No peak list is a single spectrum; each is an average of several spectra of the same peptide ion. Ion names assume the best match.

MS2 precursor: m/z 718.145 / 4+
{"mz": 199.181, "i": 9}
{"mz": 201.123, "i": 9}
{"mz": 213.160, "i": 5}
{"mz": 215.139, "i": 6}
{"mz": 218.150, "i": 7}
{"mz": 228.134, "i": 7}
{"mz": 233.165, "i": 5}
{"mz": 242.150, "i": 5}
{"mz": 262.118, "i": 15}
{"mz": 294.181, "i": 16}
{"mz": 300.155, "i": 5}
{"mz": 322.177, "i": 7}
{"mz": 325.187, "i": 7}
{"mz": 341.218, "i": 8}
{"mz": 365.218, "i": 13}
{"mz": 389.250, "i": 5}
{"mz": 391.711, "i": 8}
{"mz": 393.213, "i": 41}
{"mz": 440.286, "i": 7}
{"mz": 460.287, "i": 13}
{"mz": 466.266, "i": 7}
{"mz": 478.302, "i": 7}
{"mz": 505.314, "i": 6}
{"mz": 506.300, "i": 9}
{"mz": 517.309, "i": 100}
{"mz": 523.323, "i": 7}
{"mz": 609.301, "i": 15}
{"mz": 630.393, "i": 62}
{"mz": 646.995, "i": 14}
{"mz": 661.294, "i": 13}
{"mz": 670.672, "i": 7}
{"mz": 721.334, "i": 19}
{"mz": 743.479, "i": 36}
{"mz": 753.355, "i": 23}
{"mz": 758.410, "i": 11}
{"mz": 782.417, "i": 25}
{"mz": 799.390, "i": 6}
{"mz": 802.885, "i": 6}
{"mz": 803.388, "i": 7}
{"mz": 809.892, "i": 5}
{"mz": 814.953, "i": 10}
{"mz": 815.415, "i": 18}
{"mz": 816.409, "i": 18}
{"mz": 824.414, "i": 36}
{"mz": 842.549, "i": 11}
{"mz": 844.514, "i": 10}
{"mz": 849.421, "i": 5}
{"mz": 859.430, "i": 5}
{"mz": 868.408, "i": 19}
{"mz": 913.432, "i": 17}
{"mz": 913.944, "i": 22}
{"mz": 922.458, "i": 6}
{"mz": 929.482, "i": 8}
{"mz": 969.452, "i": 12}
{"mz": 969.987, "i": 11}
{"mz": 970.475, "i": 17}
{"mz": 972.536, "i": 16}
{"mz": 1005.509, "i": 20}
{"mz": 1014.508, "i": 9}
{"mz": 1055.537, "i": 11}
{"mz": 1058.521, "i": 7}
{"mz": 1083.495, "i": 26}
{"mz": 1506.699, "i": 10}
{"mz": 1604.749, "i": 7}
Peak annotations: y3 at 389.250, y4 at 460.287, y5 at 517.309, y6 at 630.393, y7 at 743.479, y8 at 842.549, b5 at 523.323, b17²⁺ at 922.458, b19²⁺ at 1014.508, b3-NH3 at 322.177, b4-NH3 at 393.213, b5-H2O at 505.314, b5-NH3 at 506.300, b15-H2O²⁺ at 799.390, b16-NH3²⁺ at 849.421, b17-H2O²⁺ at 913.432, b17-NH3²⁺ at 913.944, b18-H2O²⁺ at 969.987, b18-NH3²⁺ at 970.475, b19-H2O²⁺ at 1005.509, b20-NH3²⁺ at 1055.537, VL internal at 213.160, TL internal at 215.139, IGA internal at 242.150
Possible peptides: {"QPLAIPSDFGSVHHEVELAVLIGATLR": "fairly confident"}
Modified residues: none | Theoretical neutral mass: 2868.5498 Da | Bonds covered: 8 of 26 | Residues whose order the peaks leave open: Q1-I5, P6-E17, L18-A19, T25-R27

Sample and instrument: The sample was sourced from Escherichia coli. MS2 fragmentation method: HCD.